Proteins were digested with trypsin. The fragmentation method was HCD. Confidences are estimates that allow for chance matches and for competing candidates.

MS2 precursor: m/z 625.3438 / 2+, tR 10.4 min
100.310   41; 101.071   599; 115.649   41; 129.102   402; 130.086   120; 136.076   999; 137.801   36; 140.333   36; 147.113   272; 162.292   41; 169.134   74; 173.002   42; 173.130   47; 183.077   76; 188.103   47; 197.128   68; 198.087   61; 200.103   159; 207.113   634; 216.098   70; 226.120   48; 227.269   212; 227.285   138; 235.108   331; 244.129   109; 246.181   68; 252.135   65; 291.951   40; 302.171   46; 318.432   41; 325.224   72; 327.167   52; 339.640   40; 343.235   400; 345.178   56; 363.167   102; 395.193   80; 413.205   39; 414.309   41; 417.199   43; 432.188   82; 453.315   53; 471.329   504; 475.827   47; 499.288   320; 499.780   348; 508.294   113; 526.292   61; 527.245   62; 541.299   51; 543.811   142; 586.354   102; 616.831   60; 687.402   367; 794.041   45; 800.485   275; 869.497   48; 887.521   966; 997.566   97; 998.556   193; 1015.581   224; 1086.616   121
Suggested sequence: YAQSLTDKPVK (firm, 99%)
Mods: none
Mass error: +1.3 ppm
Intensity explained: 86%
Bond coverage: 10 of 10
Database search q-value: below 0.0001
Fragment annotation: immonium Y (136.076) | y8 (887.521) | a2 (207.113) | immonium Q (101.071) | y4 (471.329) | y1-H2O (129.102) | y3 (343.235) | y6 (687.402) | y9-NH3 2+ (499.780) | b2 (235.108) | y9-H2O 2+ (499.288) | y7 (800.485) | y1 (147.113) | y9 (1015.581) | y9-NH3 (998.556) | int(AQ) (200.103) | y10 2+ (543.811) | y10 (1086.616) | y1-NH3 (130.086) | y9 2+ (508.294) | int(DK) (244.129) | y5 (586.354) | b3 (363.167) | y9-H2O (997.566) | b4-H2O (432.188) | int(PV-CO) (169.134) | y3-H2O (325.224) | int(QS) (216.098) | int(PV) (197.128) | y2 (246.181) | int(QS-H2O) (198.087) | p-NH3 2+ (616.831) | int(TDK) (345.178) | y4-H2O (453.315) | int(TDK-H2O) (327.167) | int(QS-CO) (188.103) | int(SLT) (302.171) | int(SLTD) (417.199)